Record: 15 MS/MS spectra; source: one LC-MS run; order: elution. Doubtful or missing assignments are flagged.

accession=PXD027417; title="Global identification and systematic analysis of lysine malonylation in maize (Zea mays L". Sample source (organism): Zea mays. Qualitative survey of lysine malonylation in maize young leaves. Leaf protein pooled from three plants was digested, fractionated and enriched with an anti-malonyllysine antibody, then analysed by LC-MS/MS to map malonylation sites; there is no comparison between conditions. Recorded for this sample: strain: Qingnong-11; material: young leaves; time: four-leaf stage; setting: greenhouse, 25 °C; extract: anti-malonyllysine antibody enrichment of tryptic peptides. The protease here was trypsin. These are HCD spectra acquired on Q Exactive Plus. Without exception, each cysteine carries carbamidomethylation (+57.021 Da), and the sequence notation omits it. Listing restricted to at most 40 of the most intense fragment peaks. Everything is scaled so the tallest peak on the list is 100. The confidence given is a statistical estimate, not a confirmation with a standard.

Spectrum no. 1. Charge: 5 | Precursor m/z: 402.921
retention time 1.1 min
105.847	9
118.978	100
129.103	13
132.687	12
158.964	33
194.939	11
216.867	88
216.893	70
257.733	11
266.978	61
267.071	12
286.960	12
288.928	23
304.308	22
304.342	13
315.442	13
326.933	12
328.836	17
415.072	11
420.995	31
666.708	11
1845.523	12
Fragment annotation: no assignments
Rank 1: no confident match

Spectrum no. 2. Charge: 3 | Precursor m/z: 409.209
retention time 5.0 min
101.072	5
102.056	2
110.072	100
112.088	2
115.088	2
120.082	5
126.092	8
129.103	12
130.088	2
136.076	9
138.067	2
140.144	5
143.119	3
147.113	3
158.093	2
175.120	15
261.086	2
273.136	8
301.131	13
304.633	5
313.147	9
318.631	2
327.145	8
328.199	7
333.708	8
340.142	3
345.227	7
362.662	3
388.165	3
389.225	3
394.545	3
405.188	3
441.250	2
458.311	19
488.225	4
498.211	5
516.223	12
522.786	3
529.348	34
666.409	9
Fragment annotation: 175.12 is y1 +R; 301.13 is b2 +HY; 388.17 is b3 +S; 516.22 is b4 +Q; 327.15 is b5++ +H; 362.66 is b6++ +A; 158.09 is y1-NH3; 498.21 is b4-H2O; 318.63 is b5-NH3++; 273.14 is a2; 488.23 is a4; 101.07 is immonium Q; 110.07 is immonium H; 112.09 is immonium R-NH3; 136.08 is immonium Y
Rank 1: HYSQHAIK(+86.00)R
Posterior probability: 0.95

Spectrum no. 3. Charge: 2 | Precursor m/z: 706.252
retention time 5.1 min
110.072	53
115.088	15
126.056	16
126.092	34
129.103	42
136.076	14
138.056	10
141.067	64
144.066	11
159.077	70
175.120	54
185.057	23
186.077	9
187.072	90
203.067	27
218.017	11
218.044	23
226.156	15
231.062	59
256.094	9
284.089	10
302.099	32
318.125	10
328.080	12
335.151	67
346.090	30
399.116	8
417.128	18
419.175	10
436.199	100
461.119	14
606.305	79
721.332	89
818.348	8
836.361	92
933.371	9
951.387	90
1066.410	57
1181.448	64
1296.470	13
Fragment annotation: 175.12 is y1 +R; 335.15 is y2 +C; 436.20 is y3 +T; 187.07 is b2 +AD; 302.10 is b3 +D; 417.13 is b4 +D; 318.13 is y2-NH3; 419.18 is y3-NH3; 284.09 is b3-H2O; 399.12 is b4-H2O; 159.08 is a2; 346.09 is int(DDD); 461.12 is int(DDDD)
Rank 1: ADDDDDDK(+86.00)TCR
Posterior probability: 0.90

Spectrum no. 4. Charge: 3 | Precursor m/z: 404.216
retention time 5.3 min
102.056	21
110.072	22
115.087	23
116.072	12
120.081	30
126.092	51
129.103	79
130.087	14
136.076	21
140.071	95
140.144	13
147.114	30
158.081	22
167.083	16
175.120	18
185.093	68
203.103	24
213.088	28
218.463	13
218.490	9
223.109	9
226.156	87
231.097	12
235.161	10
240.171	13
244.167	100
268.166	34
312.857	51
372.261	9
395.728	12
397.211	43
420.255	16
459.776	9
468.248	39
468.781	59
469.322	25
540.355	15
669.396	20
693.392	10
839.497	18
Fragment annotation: 147.11 is y1 +K; 244.17 is y2 +P; 372.26 is y3 +K; 469.32 is y4 +P; 235.16 is y4++; 540.36 is y5 +A; 669.40 is y6 +E; 231.10 is b2 +ET; 129.10 is y1-H2O; 130.09 is y1-NH3; 226.16 is y2-H2O; 213.09 is b2-H2O; 102.06 is a1; 203.10 is a2
Rank 1: ETPK(+86.00)EAPKPK
Posterior probability: 0.98

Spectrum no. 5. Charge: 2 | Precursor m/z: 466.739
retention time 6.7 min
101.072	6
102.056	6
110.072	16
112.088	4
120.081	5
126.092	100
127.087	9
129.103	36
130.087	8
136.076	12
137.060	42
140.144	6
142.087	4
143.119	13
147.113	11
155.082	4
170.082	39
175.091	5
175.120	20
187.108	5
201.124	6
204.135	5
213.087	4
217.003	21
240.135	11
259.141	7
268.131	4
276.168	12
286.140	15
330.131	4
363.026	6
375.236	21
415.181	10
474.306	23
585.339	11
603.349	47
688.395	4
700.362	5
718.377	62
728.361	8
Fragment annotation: 175.12 is y1 +R; 276.17 is y2 +T; 375.24 is y3 +V; 474.31 is y4 +V; 603.35 is y5 +E; 718.38 is y6 +D; 330.13 is b2 +K(+86.00)D; 259.14 is y2-NH3; 585.34 is y5-H2O; 700.36 is y6-H2O; 187.11 is a1; 102.06 is immonium E; 112.09 is immonium R-NH3
Rank 1: K(+86.00)DEVVTR
Posterior probability: 0.98

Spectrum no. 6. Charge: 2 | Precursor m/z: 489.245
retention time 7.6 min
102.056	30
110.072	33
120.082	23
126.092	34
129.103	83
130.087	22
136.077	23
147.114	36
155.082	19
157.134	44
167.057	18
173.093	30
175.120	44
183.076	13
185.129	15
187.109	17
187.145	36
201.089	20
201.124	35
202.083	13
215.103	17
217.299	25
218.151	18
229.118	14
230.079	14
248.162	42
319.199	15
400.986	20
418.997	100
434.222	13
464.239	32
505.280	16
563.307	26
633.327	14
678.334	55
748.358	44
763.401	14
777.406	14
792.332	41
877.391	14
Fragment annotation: 147.11 is y1 +K; 248.16 is y2 +T; 464.24 is y4 +TD; 563.31 is y5 +V; 678.33 is y6 +D; 777.41 is y7 +V; 201.09 is b2 +EA; 129.10 is y1-H2O; 130.09 is y1-NH3; 183.08 is b2-H2O; 102.06 is a1; 173.09 is a2
Rank 1: EAVDVTDTK
Posterior probability: 0.98

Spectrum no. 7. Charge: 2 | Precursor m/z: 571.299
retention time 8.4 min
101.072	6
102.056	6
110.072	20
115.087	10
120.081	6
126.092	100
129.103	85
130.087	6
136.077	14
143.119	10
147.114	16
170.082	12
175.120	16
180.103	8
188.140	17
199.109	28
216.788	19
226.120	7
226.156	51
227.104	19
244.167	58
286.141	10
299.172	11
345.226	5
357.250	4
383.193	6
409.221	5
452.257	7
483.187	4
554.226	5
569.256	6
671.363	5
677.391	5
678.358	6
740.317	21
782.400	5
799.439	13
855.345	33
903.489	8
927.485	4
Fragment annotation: 147.11 is y1 +K; 244.17 is y2 +P; 357.25 is y3 +L; 671.36 is y6 +QDA; 799.44 is y7 +Q; 927.49 is y8 +Q; 129.10 is y1-H2O; 130.09 is y1-NH3; 226.16 is y2-H2O; 782.40 is y7-NH3; 101.07 is immonium Q
Rank 1: K(+86.00)QQQDALPK
Posterior probability: 0.98

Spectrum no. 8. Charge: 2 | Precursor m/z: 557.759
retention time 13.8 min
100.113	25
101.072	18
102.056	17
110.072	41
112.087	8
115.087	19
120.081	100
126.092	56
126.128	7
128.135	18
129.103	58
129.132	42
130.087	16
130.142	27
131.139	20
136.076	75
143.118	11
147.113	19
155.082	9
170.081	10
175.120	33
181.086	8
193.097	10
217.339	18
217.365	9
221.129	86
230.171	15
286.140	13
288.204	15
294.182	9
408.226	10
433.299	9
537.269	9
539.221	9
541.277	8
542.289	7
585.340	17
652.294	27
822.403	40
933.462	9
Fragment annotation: 147.11 is y1 +K; 294.18 is y2 +F; 408.23 is y3 +N; 537.27 is y4 +E; 652.29 is y5 +D; 129.10 is y1-H2O; 130.09 is y1-NH3; 221.13 is a2; 102.06 is immonium E; 120.08 is immonium F
Rank 1: TFK(+86.00)DENFK
Posterior probability: 0.95

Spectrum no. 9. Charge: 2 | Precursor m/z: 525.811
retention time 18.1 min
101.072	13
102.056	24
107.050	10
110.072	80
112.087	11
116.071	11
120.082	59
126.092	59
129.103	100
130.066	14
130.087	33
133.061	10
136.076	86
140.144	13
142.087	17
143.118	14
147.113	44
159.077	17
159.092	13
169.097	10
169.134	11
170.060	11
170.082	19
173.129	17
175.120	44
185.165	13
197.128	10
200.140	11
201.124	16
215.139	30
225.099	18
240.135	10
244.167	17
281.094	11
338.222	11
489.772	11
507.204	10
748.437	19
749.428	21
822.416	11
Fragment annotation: no assignments
Rank 1: no reliable match

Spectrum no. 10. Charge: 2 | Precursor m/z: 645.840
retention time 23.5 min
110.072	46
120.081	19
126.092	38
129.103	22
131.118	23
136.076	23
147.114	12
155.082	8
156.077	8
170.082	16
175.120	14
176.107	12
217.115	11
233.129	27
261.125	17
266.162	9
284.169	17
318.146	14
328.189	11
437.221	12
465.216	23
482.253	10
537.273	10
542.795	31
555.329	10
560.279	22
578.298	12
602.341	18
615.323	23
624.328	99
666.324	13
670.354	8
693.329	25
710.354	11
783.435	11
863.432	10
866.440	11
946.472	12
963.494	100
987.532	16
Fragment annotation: 175.12 is y1 +R; 666.32 is y5; 866.44 is y7 +SI; 963.49 is y8 +P; 482.25 is y8++; 328.19 is b2 +LK(+86.00); 946.47 is y8-NH3; 120.08 is immonium F
Rank 1: LK(+86.00)PSIFETNR
Posterior probability: 0.85

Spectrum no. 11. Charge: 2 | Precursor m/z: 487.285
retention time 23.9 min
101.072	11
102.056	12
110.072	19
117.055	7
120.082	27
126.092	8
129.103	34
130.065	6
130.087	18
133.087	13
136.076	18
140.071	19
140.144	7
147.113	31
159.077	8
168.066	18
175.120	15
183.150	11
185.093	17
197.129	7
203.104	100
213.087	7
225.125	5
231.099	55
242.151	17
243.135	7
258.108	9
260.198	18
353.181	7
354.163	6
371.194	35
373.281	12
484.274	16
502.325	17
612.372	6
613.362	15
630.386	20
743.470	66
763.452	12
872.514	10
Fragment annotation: 147.11 is y1 +K; 260.20 is y2 +L; 373.28 is y3 +L; 502.33 is y4 +E; 630.39 is y5 +Q; 743.47 is y6 +L; 872.51 is y7 +E; 231.10 is b2 +TE; 129.10 is y1-H2O; 130.09 is y1-NH3; 612.37 is y5-H2O; 613.36 is y5-NH3; 213.09 is b2-H2O; 203.10 is a2; 225.13 is int(EL-H2O); 242.15 is int(LQ); 243.14 is int(EL); 258.11 is int(QE); 353.18 is int(ELQ-H2O); 371.19 is int(ELQ); 484.27 is int(LQEL); 101.07 is immonium Q; 102.06 is immonium E
Rank 1: TELQELLK
Posterior probability: 0.99

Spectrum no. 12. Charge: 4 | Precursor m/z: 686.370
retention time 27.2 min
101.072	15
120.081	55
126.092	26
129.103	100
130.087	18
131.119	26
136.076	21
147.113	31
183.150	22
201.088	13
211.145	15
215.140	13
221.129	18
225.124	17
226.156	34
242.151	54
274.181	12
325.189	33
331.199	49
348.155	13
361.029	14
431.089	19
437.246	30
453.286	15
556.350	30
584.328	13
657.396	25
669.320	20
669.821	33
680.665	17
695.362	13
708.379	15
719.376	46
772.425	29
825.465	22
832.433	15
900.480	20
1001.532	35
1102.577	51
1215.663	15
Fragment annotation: 147.11 is y1 +K; 331.20 is y3 +PS; 556.35 is y5 +PK; 657.40 is y6 +T; 772.43 is y7 +D; 900.48 is y8 +Q; 1001.53 is y9 +T; 1102.58 is y10 +T; 1215.66 is y11 +I; 708.38 is y13++ +AE; 832.43 is y15++ +TF; 242.15 is b2 +IQ; 129.10 is y1-H2O; 130.09 is y1-NH3; 225.12 is b2-NH3; 183.15 is int(PL-CO); 201.09 is int(AE); 211.15 is int(PL); 215.14 is int(LT); 226.16 is int(KP); 348.16 is int(FAE); 101.07 is immonium Q; 120.08 is immonium F
Rank 1: IQMK(+86.00)PGKPLTFAEITTQDTPKPSK
Posterior probability: 0.60
Alternative assignments: IQMKPGK(+86.00)PLTFAEITTQDTPKPSK (prob. 0.40)
The peaks do not settle the modification site.

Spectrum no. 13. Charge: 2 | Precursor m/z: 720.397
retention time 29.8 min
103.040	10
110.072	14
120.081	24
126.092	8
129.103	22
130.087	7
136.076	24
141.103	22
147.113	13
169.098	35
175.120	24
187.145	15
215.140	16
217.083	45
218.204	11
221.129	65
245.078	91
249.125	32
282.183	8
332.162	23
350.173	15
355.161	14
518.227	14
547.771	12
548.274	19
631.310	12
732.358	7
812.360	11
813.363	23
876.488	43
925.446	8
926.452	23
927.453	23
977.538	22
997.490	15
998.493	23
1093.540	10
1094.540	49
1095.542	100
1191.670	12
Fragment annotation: 147.11 is y1 +K; 876.49 is y7; 977.54 is y8 +T; 1191.67 is y10 +TL; 249.13 is b2 +TF; 350.17 is b3 +T; 129.10 is y1-H2O; 130.09 is y1-NH3; 332.16 is b3-H2O; 221.13 is a2; 355.16 is int(PEQ); 518.23 is int(PEQY); 631.31 is int(PEQYI); 120.08 is immonium F; 136.08 is immonium Y
Rank 1: TFTLTPEQYIVK
Posterior probability: 0.90

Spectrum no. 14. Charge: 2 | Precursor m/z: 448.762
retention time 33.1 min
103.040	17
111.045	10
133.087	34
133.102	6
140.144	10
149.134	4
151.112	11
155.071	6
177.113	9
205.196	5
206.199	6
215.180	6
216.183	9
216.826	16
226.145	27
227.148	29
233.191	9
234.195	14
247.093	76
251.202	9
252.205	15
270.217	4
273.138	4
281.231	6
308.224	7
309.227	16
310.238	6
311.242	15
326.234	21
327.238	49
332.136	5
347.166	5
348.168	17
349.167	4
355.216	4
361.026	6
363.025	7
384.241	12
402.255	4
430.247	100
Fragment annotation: no assignments
Rank 1: none found

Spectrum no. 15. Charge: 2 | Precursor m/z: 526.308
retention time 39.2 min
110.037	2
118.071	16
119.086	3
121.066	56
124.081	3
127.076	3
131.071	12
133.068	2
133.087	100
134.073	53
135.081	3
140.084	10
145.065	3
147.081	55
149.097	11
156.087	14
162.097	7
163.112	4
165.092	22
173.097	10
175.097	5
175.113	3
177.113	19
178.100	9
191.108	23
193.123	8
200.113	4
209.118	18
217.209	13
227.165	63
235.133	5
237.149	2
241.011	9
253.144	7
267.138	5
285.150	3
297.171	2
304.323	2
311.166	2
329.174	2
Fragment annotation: no assignments
Rank 1: none found